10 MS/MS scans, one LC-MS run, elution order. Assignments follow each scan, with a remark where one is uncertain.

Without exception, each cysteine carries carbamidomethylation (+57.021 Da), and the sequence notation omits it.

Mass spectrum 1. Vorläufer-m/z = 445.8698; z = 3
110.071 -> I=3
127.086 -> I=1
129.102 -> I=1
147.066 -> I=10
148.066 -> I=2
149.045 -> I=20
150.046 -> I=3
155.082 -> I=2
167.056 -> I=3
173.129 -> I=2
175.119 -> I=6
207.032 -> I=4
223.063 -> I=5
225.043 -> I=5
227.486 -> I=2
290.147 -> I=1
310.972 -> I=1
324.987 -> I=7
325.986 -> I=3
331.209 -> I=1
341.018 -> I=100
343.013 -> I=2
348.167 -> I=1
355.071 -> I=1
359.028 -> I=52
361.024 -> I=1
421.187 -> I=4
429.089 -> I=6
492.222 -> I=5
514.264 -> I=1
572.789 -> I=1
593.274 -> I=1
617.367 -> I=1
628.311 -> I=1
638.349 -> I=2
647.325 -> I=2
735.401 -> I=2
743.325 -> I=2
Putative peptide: IRDENDTAMDR
Confidence: 90%
Cleavages seen: 7 of 10
Protein match: Caspase-1 (CASP1, A0A3Q1MFA5)
Residues: 43-53
Order taken from the database: I1-E4
Fragment assignments: 127.086 (b2-NH3^2), 175.119 (y1), 290.147 (y2), 421.187 (y3), 492.222 (y4), 514.264 (b4), 593.274 (y5), 628.311 (b5), 743.325 (b6)

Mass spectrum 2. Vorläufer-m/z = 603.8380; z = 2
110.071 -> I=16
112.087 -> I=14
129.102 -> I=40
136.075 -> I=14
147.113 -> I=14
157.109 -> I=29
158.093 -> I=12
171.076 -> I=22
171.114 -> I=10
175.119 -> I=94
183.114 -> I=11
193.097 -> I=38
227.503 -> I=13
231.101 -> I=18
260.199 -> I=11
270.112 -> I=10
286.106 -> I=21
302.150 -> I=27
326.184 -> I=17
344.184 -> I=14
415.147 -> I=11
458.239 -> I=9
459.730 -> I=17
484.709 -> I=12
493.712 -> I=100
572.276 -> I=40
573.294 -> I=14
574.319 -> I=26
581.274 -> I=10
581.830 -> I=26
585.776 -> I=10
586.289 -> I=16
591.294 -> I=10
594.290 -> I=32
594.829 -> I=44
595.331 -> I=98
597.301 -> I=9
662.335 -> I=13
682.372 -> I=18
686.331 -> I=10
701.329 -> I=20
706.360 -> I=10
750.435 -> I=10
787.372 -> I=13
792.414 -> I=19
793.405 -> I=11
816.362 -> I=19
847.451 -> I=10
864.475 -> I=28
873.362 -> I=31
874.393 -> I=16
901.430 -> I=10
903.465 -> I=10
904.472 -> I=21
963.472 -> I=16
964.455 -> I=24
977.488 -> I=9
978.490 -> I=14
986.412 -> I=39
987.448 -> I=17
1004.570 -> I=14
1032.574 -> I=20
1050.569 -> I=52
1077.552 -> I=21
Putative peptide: RPLGTPQNPAR
Confidence: 99%
Cleavages seen: 5 of 10
Protein match: Collagen type V alpha 1 chain (COL5A1, A0AAA9TLZ9)
Residues: 1636-1646
Order taken from the database: P2-T5, P6-Q7, P9-A10
Fragment assignments: 112.087 (imm. R-NH3), 157.109 (y1-H2O), 158.093 (y1-NH3), 175.119 (y1), 326.184 (y3-NH3), 594.829 (parent-H2O^2), 595.331 (parent-NH3^2), 682.372 (y6), 750.435 (b7), 847.451 (b8-NH3), 864.475 (b8), 1004.570 (a10), 1032.574 (b10), 1050.569 (y10)

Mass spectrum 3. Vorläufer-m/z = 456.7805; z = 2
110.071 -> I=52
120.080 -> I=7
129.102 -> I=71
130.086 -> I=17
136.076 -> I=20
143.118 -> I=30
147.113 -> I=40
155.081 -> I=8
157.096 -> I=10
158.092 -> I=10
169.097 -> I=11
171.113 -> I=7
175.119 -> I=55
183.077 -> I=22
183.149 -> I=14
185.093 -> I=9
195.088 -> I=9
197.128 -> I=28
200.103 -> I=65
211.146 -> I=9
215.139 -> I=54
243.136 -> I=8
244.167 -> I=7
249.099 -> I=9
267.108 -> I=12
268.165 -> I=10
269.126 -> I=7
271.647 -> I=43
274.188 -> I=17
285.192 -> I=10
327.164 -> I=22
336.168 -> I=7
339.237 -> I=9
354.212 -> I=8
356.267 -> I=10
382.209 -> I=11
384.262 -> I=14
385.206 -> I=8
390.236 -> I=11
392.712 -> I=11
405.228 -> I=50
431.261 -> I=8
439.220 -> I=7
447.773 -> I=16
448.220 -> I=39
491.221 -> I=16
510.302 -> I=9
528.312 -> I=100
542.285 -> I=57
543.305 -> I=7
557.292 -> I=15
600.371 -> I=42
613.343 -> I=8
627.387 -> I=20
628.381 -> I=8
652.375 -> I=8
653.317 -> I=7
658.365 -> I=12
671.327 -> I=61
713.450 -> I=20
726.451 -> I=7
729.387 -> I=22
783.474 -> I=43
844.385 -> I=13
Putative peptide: AQLPLKDK
Confidence: 98%
Cleavages seen: 4 of 7
Protein match: Dephospho-CoA kinase domain-containing protein (DCAKD, Q3ZBS0)
Residues: 161-168
Order taken from the database: A1-Q2, P4-L5, K6-D7
Fragment assignments: 129.102 (y1-H2O), 130.086 (y1-NH3), 147.113 (y1), 183.077 (b2-NH3), 200.103 (b2), 285.192 (a3), 390.236 (y3), 447.773 (parent-H2O^2), 600.371 (y5), 713.450 (y6)

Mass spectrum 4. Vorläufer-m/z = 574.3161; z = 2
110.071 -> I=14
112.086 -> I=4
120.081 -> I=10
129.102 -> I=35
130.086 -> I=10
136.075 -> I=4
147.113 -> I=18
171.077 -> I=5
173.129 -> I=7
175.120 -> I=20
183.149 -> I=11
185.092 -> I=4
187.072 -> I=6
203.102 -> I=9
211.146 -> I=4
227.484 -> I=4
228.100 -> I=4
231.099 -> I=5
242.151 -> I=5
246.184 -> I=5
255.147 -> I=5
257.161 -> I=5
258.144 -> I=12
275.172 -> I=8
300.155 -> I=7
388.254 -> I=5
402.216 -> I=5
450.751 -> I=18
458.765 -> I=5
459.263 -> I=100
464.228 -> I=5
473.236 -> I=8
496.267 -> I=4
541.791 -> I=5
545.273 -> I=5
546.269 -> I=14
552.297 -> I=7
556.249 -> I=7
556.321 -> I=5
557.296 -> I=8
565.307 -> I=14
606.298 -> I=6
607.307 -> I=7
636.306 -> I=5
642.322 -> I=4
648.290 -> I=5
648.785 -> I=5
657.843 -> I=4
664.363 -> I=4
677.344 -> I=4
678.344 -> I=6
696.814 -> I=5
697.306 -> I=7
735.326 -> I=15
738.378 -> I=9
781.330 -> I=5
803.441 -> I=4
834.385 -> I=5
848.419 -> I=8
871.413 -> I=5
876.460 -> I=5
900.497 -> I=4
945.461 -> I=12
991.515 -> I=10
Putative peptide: RPPEPEAVPR
Confidence: 60%
Also possible: RATKTPMSQK - 10%
Another sequence also explains some of the peaks.
Fragment assignments (first sequence): 112.086 (imm. R-NH3), 175.120 (y1), 255.147 (y2-NH3), 496.267 (y9^2), 565.307 (parent-H2O^2), 876.460 (b8), 991.515 (y9)

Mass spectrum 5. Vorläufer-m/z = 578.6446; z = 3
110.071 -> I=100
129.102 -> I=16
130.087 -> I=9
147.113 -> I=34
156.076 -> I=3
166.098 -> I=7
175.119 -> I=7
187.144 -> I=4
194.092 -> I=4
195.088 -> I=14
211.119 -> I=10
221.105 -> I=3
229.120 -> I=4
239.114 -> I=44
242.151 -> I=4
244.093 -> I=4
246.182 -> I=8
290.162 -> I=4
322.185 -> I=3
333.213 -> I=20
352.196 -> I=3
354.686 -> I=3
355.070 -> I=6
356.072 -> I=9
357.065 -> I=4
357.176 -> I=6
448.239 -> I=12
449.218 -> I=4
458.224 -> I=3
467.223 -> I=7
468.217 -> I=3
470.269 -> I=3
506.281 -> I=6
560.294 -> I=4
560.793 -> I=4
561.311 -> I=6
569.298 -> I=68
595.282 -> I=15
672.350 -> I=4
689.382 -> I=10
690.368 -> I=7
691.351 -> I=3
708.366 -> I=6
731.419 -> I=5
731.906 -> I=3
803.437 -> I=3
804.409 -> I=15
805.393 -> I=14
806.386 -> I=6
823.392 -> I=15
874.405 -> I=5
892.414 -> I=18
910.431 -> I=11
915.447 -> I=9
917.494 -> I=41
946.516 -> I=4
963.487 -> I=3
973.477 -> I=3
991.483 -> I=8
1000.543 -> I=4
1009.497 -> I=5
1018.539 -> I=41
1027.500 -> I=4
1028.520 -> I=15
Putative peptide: GASGPPLAHGAALQPHPR
Confidence: 55%
Fragment assignments: 110.071 (imm. H), 175.119 (y1), 322.185 (int(LAH)), 449.218 (b6-H2O), 467.223 (b6), 506.281 (y4), 569.298 (y11-NH3^2), 731.419 (y14^2), 803.437 (y16^2), 946.516 (y9)

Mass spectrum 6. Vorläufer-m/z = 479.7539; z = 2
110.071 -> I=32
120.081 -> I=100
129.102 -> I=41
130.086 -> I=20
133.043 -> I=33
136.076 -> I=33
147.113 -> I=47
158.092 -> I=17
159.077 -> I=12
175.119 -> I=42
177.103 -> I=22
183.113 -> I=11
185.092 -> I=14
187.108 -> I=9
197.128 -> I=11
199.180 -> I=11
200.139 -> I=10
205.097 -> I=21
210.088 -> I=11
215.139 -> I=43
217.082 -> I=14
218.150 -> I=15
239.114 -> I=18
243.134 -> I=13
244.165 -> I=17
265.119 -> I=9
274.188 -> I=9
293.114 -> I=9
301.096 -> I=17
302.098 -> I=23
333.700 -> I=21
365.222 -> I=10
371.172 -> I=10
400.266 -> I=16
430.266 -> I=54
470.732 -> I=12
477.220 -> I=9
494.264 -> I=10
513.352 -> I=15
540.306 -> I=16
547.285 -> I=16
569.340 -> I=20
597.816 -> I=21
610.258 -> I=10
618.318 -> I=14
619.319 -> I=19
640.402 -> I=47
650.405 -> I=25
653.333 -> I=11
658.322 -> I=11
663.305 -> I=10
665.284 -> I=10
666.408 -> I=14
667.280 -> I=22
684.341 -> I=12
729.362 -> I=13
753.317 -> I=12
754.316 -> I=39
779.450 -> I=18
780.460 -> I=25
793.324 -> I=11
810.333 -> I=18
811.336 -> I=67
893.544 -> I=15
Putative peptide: GTCPLPSVK
Confidence: 90%
Cleavages seen: 4 of 8
Protein match: Flavin-containing monooxygenase 3 (FMO3, Q8HYJ9)
Residues: 395-403
Order taken from the database: G1-T2, P4-L5, P6-V8
Fragment assignments: 129.102 (y1-H2O), 130.086 (y1-NH3), 133.043 (imm. C(cam)), 147.113 (y1), 159.077 (b2), 301.096 (b3-H2O), 430.266 (y4), 640.402 (y6)

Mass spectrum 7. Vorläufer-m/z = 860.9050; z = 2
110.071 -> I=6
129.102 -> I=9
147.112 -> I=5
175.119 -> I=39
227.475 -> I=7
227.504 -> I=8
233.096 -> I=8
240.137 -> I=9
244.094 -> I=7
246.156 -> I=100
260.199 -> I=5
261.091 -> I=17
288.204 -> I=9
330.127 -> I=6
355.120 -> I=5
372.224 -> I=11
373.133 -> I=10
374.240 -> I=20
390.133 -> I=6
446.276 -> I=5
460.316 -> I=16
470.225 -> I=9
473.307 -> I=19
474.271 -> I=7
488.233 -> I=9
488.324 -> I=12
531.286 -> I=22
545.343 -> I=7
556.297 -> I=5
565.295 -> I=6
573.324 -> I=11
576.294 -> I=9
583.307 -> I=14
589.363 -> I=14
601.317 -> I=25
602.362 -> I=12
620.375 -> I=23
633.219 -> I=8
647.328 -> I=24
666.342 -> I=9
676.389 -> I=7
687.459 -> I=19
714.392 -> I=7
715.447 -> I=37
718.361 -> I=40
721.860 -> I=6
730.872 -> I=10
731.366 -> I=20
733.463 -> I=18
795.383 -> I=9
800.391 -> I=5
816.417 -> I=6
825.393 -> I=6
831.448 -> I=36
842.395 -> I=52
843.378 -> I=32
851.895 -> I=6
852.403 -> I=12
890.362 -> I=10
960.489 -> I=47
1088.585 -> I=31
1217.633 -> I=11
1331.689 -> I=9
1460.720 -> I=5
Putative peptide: MEENEKELAACQLR
Confidence: 99%
Cleavages seen: 12 of 13
Protein match: Kinesin-like protein (KIF5B, A0A3Q1MXL6)
Residues: 649-662
Order taken from the database: C11-Q12
Fragment assignments: 175.119 (y1), 233.096 (a2), 261.091 (b2), 288.204 (y2), 373.133 (int(EEN)), 390.133 (b3), 576.294 (y4), 633.219 (b5), 647.328 (y5), 666.342 (y11^2), 718.361 (y6), 721.860 (y12-H2O^2), 730.872 (y12^2), 795.383 (y13^2), 831.448 (y7), 851.895 (parent-H2O^2), 852.403 (parent-NH3^2), 890.362 (b7), 960.489 (y8), 1088.585 (y9), 1217.633 (y10), 1331.689 (y11), 1460.720 (y12)

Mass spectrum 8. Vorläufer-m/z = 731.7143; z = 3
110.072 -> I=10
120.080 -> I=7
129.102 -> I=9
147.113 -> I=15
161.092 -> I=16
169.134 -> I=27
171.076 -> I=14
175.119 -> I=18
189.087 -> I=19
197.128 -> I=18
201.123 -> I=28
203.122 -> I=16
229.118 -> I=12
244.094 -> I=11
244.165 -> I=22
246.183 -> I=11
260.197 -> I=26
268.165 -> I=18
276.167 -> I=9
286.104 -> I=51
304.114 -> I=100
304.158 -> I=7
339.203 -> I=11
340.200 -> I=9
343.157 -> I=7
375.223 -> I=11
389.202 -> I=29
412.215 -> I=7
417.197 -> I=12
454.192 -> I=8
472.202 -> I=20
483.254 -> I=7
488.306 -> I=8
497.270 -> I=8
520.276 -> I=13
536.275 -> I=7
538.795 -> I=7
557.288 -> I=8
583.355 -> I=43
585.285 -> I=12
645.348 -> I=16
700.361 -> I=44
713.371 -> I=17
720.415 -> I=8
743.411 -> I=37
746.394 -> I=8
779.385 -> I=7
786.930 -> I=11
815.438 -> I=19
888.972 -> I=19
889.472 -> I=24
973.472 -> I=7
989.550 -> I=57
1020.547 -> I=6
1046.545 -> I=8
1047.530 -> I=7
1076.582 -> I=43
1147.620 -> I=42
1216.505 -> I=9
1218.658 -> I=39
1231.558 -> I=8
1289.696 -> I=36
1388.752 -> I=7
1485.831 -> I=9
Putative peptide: TSDIFGSPVAAASPTAHPNKPK
Confidence: 99%
Cleavages seen: 17 of 21
Protein match: Jupiter microtubule associated homolog 2 (JPT2, A0AAA9SSJ4)
Residues: 115-136
Order taken from the database: P14-A16, P18-K20
Fragment assignments: 110.072 (imm. H), 120.080 (imm. F), 129.102 (y1-H2O), 147.113 (y1), 161.092 (a2), 169.134 (int(PV-CO)), 171.076 (b2-H2O), 189.087 (b2), 197.128 (int(PV)), 201.123 (int(DI-CO)), 229.118 (int(DI)), 244.165 (y2), 268.165 (int(PVA)), 286.104 (b3-H2O), 304.114 (b3), 339.203 (int(PVAA)), 340.200 (int(PNK)), 389.202 (a4), 417.197 (b4), 497.270 (int(PVAAAS)), 538.795 (y10^2), 583.355 (y5), 645.348 (y13^2), 720.415 (y6), 743.411 (y15^2), 786.930 (y16^2), 815.438 (y17^2), 888.972 (y18^2), 889.472 (y18^2 isotope), 989.550 (y9), 1046.545 (y21^2), 1076.582 (y10), 1147.620 (y11), 1218.658 (y12), 1289.696 (y13), 1388.752 (y14)

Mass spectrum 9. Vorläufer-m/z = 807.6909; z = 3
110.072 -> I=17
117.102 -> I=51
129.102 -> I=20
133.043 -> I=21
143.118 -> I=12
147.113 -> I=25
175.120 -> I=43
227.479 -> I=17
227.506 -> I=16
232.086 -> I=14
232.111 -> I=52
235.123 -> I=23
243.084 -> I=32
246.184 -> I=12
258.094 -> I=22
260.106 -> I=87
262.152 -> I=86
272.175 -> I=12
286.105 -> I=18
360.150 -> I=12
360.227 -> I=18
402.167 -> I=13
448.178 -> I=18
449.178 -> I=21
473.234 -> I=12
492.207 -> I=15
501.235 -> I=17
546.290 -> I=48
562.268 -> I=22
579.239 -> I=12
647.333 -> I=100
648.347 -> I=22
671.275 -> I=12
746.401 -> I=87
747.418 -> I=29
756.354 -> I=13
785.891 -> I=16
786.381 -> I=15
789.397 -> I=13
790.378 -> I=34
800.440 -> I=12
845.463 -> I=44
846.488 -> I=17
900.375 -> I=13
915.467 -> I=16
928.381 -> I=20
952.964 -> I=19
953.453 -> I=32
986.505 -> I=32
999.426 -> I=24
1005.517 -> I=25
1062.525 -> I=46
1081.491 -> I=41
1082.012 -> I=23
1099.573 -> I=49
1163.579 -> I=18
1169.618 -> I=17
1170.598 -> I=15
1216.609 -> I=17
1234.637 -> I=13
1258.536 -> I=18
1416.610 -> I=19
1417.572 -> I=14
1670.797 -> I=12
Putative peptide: VCPCPHSDSFATGCVVTGENVK
Confidence: 99%
Cleavages seen: 12 of 21
Protein match: Laminin subunit alpha-3 (LAMA3, A0AAA9RWY8)
Residues: 1732-1753
Order taken from the database: V1-C2, P3-H6, S7-A11, G18-E19
Fragment assignments: 110.072 (imm. H), 129.102 (y1-H2O), 133.043 (imm. C(cam)), 147.113 (y1), 232.111 (a2), 246.184 (y2), 260.106 (b2), 360.227 (y3), 492.207 (int(PCPH)), 546.290 (y5), 579.239 (int(PCPHS)), 647.333 (y6), 671.275 (b12-H2O^2), 746.401 (y7), 845.463 (y8), 1005.517 (y9), 1062.525 (y10), 1081.491 (y20^2), 1163.579 (y11), 1216.609 (y12-H2O), 1670.797 (y16)

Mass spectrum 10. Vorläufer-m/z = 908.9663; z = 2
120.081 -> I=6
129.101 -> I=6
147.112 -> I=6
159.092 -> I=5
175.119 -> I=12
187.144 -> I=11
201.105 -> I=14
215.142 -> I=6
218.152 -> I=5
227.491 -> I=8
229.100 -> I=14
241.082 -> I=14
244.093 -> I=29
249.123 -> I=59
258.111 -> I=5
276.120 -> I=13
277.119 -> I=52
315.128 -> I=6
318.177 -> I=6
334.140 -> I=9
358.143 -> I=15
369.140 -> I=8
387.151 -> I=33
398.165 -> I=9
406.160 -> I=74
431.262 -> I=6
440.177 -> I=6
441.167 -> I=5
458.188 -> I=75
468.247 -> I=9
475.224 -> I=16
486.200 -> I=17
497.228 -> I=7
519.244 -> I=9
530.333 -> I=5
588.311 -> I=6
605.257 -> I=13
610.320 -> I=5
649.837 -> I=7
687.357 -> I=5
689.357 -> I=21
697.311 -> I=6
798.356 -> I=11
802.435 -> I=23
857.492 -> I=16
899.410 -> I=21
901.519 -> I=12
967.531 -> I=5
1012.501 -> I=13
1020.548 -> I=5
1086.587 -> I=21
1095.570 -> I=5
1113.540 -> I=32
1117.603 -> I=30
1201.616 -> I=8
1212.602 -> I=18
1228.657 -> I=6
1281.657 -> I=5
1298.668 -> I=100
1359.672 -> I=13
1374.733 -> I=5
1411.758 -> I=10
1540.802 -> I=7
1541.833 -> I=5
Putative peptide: TIPMEQPYPMVVLGNK
Confidence: 90%
Cleavages seen: 9 of 15
Protein match: Ras-related protein Rab-7b (RAB7B, Q08DE8)
Residues: 110-125
Order taken from the database: T1-I2, P3-M4, E5-Q6, P9-V11, G14-N15
Fragment assignments: 129.101 (y1-H2O), 147.112 (y1), 187.144 (a2), 215.142 (b2), 318.177 (y3), 431.262 (y4), 530.333 (y5), 857.492 (y8), 1020.548 (y9), 1117.603 (y10), 1228.657 (y11-NH3), 1374.733 (y12)

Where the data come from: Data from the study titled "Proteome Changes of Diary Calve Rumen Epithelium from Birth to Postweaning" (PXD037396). Species sampled: Bos taurus. Sample details: strain: Holstein; material: rumen epithelium. Digestion was done with trypsin. The instrument in this experiment was Q Exactive HF; ions were fragmented by HCD.